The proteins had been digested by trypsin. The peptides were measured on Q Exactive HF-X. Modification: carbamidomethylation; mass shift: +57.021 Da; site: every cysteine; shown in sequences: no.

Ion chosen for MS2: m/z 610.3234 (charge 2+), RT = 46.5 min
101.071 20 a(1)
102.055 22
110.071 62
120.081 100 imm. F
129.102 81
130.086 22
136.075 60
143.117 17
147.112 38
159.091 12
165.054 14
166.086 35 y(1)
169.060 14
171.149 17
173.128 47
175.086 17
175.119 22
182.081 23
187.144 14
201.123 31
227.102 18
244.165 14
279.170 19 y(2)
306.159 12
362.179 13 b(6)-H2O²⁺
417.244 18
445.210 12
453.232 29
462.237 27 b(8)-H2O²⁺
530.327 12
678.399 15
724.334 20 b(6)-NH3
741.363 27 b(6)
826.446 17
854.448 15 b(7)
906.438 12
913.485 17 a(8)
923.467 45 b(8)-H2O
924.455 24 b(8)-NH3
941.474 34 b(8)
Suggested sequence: QNIRDNISLF
How sure: moderate
Neutral mass: 1218.632 Da